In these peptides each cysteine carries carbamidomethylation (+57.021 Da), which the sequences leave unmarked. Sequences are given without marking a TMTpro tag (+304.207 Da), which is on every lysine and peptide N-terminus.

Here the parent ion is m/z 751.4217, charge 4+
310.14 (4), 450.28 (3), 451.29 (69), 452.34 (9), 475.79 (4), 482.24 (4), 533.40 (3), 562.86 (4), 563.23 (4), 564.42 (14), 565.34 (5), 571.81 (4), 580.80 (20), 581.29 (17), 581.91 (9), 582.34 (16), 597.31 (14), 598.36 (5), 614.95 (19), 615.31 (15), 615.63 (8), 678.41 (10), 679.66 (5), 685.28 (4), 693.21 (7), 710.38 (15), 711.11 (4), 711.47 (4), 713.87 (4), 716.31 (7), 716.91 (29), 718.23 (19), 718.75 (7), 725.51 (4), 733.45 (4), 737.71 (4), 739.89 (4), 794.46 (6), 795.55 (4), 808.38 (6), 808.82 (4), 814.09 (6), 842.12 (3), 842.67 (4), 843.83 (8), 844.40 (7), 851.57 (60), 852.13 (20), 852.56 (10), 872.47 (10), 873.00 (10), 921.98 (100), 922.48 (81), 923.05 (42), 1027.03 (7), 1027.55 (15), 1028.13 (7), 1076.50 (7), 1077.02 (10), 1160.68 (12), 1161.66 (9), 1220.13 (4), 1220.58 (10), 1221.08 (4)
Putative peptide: EWADKFTEAGVPIVGDDIK, 0.99
Precursor mass error: -0.2 ppm
Matched intensity: 42%
Cleavages seen: 8 of 18
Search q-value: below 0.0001
Neutral mass: 3001.658 Da
Order taken from the database: E1-A9, P12-I13
Fragment assignments:
- 451.29: y(1)
- 564.42: y(2)
- 794.46: y(4)
- 851.57: y(5)
- 475.79: y(6)++
- 1160.68: y(8)
- 580.80: y(8)++
- 843.83: b(9)++
- 872.47: b(10)++
- 921.98: b(11)++
- 1027.55: b(13)++
- 1077.02: b(14)++
- 1220.13: b(17)++
- 452.34: y(1) iso1
- 565.34: y(2) iso1
- 795.55: y(4) iso1
- 1161.66: y(8) iso1

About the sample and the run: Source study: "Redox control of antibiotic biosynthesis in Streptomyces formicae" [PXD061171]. The sample analysed here came from Streptomyces formicae. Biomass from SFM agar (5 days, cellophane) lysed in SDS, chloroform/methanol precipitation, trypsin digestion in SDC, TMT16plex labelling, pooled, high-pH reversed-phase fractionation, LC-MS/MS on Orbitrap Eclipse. For digestion, trypsin was used. Fragment spectra were generated by CID and measured on Orbitrap Eclipse. Fragments were measured at unit resolution, so match them within 0.5 m/z.